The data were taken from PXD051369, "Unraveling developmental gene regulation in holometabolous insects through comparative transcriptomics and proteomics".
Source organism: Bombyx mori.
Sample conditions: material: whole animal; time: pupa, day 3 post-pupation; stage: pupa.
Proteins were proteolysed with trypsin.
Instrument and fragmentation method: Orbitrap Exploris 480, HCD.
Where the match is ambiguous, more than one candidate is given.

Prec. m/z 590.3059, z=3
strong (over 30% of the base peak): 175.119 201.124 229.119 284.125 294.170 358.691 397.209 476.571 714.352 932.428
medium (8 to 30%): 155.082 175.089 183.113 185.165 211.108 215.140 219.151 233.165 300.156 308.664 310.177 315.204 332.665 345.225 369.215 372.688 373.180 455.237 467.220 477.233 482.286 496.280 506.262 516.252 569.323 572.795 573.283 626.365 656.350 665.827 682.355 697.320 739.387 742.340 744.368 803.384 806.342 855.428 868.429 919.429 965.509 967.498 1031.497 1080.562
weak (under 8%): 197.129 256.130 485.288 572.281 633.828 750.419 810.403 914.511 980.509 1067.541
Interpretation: EVLPGEIVEM[Oxidation]SSHGIR, 90%
Modifications: oxidation on M10; Monoisotopic mass: 1767.8825 Da; Mass error: +7.5 ppm; Bond coverage: 13 of 15
Assigned peaks: 175.119 y1+, 201.124 a2+, 211.108 b2-H2O+, 229.119 b2+, 284.125 internal PGE, 300.156 internal GEI, 345.225 y3+, 397.209 internal LPGE, 476.571 y13+++, 482.286 y4+, 496.280 b5+, 516.252 y9++, 569.323 y5+, 572.795 y10++, 633.828 y12-CH4SO++, 656.350 y6+, 665.827 y12++, 682.355 y13-CH4SO++, 714.352 y13++, 739.387 y7-CH4SO+, 803.384 y7+, 868.429 y8-CH4SO+, 932.428 y8+, 967.498 y9-CH4SO+, 1031.497 y9+